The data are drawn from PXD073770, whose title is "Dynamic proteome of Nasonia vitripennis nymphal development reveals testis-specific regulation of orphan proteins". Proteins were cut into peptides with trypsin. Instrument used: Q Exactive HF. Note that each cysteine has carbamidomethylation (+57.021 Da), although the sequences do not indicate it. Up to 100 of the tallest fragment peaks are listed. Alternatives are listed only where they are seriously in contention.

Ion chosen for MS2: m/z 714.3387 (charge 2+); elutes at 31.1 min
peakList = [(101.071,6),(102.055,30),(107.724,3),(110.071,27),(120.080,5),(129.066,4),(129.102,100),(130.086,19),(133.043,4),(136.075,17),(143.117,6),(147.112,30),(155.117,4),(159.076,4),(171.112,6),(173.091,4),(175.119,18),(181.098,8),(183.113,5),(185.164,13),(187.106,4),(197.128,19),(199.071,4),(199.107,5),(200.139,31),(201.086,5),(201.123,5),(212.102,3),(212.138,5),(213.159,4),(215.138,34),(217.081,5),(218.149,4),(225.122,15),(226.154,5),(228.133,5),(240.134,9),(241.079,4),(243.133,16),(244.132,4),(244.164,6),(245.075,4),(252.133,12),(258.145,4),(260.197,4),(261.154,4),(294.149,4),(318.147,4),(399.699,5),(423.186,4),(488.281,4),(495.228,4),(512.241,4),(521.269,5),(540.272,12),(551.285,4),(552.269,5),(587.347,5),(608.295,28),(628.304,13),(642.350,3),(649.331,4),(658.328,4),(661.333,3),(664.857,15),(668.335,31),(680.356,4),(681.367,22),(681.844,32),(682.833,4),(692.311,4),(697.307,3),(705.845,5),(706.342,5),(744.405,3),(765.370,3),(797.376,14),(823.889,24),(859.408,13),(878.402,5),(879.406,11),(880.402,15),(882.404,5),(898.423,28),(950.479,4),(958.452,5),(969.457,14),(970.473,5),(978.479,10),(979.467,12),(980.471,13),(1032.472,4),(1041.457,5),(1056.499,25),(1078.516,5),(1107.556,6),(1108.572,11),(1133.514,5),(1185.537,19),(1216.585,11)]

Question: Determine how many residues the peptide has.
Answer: Residues: 13.

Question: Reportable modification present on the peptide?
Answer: Nope.

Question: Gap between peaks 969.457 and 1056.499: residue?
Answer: Taking the difference yields 87.042, in agreement with serine (S), residue mass 87.032.

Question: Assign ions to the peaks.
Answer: 175.119 (y1+); 540.272 (y4+); 668.335 (y6+); 797.376 (y7+); 898.423 (y8+); 969.457 (y9+); 1056.499 (y10+); 1185.537 (y11+); 243.133 (b2+); 880.402 (y8-H2O+); 225.122 (b2-H2O+); 512.241 (b5-H2O+); 102.055 (a1+); 215.138 (a2+); 136.075 (imm(Y))

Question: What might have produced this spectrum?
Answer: EIESATEGAYTTR
Confidence: secure

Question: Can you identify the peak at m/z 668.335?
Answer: Peak m/z 668.335 -> y6+: the last 6 residues (GAYTTR), charge 1+.

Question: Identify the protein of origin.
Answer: receptor protein-tyrosine kinase (100122986, A0A7M7HCQ0), residues 830 to 842.

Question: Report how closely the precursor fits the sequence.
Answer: m/z calculated: 714.3361. Resulting error: +3.7 ppm.